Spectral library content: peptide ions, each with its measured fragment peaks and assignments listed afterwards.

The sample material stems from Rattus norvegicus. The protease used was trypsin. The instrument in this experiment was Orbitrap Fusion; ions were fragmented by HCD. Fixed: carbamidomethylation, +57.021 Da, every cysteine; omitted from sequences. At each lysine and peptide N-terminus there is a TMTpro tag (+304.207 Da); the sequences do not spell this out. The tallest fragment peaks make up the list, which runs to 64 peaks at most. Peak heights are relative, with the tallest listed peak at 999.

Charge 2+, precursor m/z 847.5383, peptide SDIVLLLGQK
120.081 194
136.076 195
158.093 77
159.092 77
173.499 390
173.503 82
175.119 350
183.149 87
185.165 72 int IV-CO
201.123 150 int DI-CO
213.160 72 int IV
229.118 69 int DI
230.170 630
233.181 148
240.134 133
248.194 70
272.172 590
301.130 98
305.215 682 cleaved tag
323.225 188
336.206 118
364.252 76 a1
380.730 284
388.288 196
390.304 70
392.247 203 b1
404.283 75
416.249 247
418.299 152
420.241 71
451.320 876 y1
452.284 90
472.790 69
505.331 108
507.274 999 b2
548.372 85
574.352 207
579.379 170 y2
592.362 485 a3
620.358 764 b3
636.400 776 y3
691.432 140 a4
719.426 989 b4
720.350 98
749.484 460 y4
760.453 183
803.495 71
804.515 85 a5
819.385 80
831.490 312
832.508 939 b5
833.432 72
862.568 298 y5
917.598 90 a6
944.573 73
945.593 753 b6
955.439 112
975.652 264 y6
996.495 82
1058.678 166 b7
1074.725 84 y7
1243.757 69 b9
1534.942 77
1538.952 159
Probability: 99%